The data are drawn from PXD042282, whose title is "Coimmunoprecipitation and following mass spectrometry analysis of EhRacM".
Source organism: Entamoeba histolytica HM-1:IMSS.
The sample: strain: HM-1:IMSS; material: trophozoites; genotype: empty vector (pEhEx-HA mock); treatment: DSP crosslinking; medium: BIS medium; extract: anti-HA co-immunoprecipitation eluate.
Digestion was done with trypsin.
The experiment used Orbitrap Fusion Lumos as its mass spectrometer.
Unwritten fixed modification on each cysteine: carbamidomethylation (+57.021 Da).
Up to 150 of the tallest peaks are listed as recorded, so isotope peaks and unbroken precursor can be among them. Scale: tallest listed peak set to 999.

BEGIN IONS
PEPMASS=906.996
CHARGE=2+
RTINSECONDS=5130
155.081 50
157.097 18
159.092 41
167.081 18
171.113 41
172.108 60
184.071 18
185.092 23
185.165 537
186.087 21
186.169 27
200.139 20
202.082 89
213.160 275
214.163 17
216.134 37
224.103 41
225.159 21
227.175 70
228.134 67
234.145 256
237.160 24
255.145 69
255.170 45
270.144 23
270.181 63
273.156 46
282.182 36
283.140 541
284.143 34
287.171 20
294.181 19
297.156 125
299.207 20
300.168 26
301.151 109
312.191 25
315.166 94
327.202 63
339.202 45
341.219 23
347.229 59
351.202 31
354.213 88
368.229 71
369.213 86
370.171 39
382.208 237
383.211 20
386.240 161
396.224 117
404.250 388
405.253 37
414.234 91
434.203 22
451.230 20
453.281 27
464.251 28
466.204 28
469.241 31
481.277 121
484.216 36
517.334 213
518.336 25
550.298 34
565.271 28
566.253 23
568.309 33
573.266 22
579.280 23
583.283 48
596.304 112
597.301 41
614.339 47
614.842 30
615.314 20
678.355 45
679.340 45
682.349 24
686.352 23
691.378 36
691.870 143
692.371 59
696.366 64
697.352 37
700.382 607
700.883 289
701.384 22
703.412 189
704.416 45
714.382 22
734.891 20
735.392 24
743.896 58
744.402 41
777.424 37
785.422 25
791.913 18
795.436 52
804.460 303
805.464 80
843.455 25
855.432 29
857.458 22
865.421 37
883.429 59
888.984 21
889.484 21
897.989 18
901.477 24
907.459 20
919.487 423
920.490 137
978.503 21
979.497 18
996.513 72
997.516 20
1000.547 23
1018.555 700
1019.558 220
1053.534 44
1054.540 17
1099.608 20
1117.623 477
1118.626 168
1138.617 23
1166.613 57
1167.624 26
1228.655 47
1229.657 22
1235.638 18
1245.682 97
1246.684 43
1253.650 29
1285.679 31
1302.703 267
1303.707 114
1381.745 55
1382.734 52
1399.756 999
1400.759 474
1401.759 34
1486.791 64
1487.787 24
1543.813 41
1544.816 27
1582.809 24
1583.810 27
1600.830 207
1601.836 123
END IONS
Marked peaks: 234.15 (y2), 347.23 (y3), 404.25 (y4), 517.33 (y5), 703.41 (y6), 804.46 (y7), 919.49 (y8), 1018.56 (y9), 1117.62 (y10), 1245.68 (y11), 1302.70 (y12), 1399.76 (y13), 700.38 (y13++), 1486.79 (y14), 743.90 (y14++), 1543.81 (y15), 1600.83 (y16), 857.46 (y17++), 213.16 (b2), 270.18 (b3), 327.20 (b4), 414.23 (b5), 568.31 (b7), 696.37 (b8), 795.44 (b9), 216.13 (y2-H2O), 386.24 (y4-H2O), 901.48 (y8-H2O), 1000.55 (y9-H2O), 1099.61 (y10-H2O), 1228.66 (y11-NH3), 614.34 (y11-H2O++), 1285.68 (y12-NH3), 1381.75 (y13-H2O), 691.38 (y13-H2O++), 691.87 (y13-NH3++), 734.89 (y14-H2O++), 735.39 (y14-NH3++), 1582.81 (y16-H2O), 1583.81 (y16-NH3), 791.91 (y16-H2O++), 396.22 (b5-H2O), 550.30 (b7-H2O), 678.36 (b8-H2O), 679.34 (b8-NH3), 777.42 (b9-H2O), 185.17 (a2), 299.21 (a4), 897.99 (p-H2O++), 155.08 (internal-PG), 157.10 (internal-SP-CO), 167.08 (internal-SP-H2O), 171.11 (internal-LG), 184.07 (internal-GGS-H2O), 185.09 (internal-SP), 186.09 (internal-GQ), 200.14 (internal-QV-CO), 202.08 (internal-GGS), 228.13 (internal-QV), 283.14 (internal-PGQ), 300.17 (internal-WL), 315.17 (internal-LGGS), 370.17 (internal-SPGQ), 382.21 (internal-PGQV), 481.28 (internal-PGQVV), 596.30 (internal-PGQVVD), 159.09 (W immonium), 186.17 (a2 M+1), 214.16 (b2 M+1), 284.14 (internal-PGQ M+1), 383.21 (internal-PGQV M+1), 405.25 (y4 M+1), 518.34 (y5 M+1), 597.30 (internal-PGQVVD M+1), 614.84 (y11-H2O++ M+1), 692.37 (y13-NH3++ M+1), 700.88 (y13++ M+1), 701.38 (y13++ M+2), 704.42 (y6 M+1), 744.40 (y14++ M+1), 805.46 (y7 M+1), 920.49 (y8 M+1), 1019.56 (y9 M+1), 1118.63 (y10 M+1), 1229.66 (y11-NH3 M+1), 1246.68 (y11 M+1), 1303.71 (y12 M+1), 1400.76 (y13 M+1), 1401.76 (y13 M+2), 1487.79 (y14 M+1), 1544.82 (y15 M+1), 1601.84 (y16 M+1)
Potential peptides:
1. VLGGSPGQVVDTWLGLSK [99%]
Modifications: none
Calculated monoisotopic mass: 1811.9781 Da
Share of listed intensity explained: 84%
Bond coverage: 16 of 17
Precursor neutral mass: 1811.977 Da
Order not fixed by the main ion series: S17-K18